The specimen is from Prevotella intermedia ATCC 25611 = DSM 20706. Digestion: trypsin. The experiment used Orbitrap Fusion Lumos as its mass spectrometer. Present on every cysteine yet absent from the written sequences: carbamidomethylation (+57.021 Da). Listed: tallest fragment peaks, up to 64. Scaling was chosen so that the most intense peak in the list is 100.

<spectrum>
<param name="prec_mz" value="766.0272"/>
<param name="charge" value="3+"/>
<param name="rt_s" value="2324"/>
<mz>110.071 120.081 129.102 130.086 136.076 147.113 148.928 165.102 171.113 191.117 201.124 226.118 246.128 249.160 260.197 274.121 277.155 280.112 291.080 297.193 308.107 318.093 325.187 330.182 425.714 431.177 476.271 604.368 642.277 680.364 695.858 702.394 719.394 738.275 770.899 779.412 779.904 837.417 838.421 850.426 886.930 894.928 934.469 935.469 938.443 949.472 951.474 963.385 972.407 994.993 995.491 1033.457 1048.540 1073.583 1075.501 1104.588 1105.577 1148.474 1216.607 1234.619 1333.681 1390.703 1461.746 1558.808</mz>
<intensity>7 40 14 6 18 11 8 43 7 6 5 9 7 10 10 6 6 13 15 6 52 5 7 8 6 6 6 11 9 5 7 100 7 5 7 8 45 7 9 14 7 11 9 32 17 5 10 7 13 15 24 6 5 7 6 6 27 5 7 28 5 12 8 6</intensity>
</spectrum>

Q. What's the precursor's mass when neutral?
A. Neutral mass: 2295.060 Da; formula: (m/z − 1.00728) × 3.

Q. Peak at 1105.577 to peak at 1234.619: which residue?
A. Peak-to-peak difference 129.042; matches glutamate (E), residue mass 129.043.

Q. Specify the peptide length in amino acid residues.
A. The peptide has 21 residues.

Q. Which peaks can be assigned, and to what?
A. 308.107 b_2 | 779.904 y_15^2 | 120.081 F immonium | 935.469 y_8 | 1234.619 y_11 | 1105.577 y_10 | 995.491 y_19^2 isotope | 938.443 y_18^2 | 994.993 y_19^2 | 129.102 y_1-H2O | 280.112 a_2 | 1390.703 y_13 | 147.113 y_1 | 894.928 y_17^2 | 604.368 y_5 | 260.197 y_2 | 226.118 int PAG | 1461.746 y_14 | 770.899 y_15-H2O^2 | 1216.607 y_11-H2O | 171.113 int GI | 695.858 y_13^2 | 719.394 y_6 | 963.385 b_9 | 837.417 y_16^2 | 325.187 int PAGV | 246.128 int CL-CO | 1558.808 y_15 | 476.271 y_4 | 274.121 int CL | 431.177 int LSDD | 130.086 y_1-NH3 | 1333.681 y_12 | 201.124 int LS | 738.275 b_6 | 318.093 int SDD

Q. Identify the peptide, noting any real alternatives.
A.
* FCLSDDPAGVEGISEN[Deamidated]KSELK (prob. 99%)